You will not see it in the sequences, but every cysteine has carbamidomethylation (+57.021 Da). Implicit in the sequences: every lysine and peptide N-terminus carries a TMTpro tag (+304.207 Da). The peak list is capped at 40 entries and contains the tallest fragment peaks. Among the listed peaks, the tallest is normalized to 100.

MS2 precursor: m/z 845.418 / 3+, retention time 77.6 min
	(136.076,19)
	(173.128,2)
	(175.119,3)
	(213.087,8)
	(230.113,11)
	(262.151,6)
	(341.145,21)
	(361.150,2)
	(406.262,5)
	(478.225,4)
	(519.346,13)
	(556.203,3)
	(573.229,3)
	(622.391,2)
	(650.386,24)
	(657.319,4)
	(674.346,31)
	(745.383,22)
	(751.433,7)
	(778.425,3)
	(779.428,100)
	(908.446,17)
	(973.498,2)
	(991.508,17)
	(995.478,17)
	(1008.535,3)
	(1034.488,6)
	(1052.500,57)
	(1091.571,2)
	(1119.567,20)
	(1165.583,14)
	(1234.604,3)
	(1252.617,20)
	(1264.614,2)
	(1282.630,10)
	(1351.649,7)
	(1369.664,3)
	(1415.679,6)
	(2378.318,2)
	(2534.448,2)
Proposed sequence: TLMEPDQYSLGSYAPVSESR (very high, 99%)
Mods: only the fixed ones; Formula: C104[13C]7H173N25[15N]2O38S; Monoisotopic mass: 2533.2331 Da; Matched intensity: 94%; Protein: Rap guanine nucleotide exchange factor 2 (Rapgef2, F1M386); Residues: 1192-1211; Organism: Rattus norvegicus; Observed mass: 2533.232 Da; Stretches of unproven order: P5-D6, P15-V16, S17-E18
Peak identities: 779.428 = b4 | 1052.500 = y10 | 674.346 = y6 | 650.386 = b3 | 745.383 = y7 | 341.145 = int. PDQ | 1252.617 = y12 | 1119.567 = b7 | 136.076 = immonium Y | 991.508 = b6 | 995.478 = y9 | 908.446 = y8 | 1165.583 = y11 | 519.346 = b2 | 1282.630 = b8 | 213.087 = int. PD | 751.433 = a4 | 1351.649 = b9-H2O | 262.151 = y2 | 1034.488 = y10-H2O | 1415.679 = y13 | 406.262 = b1 | 657.319 = y6-NH3 | 478.225 = y4 | 1234.604 = y12-H2O | 1369.664 = b9 | 175.119 = y1 | 1091.571 = a7 | 973.498 = b6-H2O | 1264.614 = b8-H2O | 622.391 = a3

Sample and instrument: Sample source (organism): Rattus norvegicus. Sample conditions: material: hippocampus; time: young adult (8 weeks old at start); tmt mix: ethanol gavage and water gavage rats; fraction: 21. Cleaved with trypsin. The mass spectrometer was Q Exactive HF.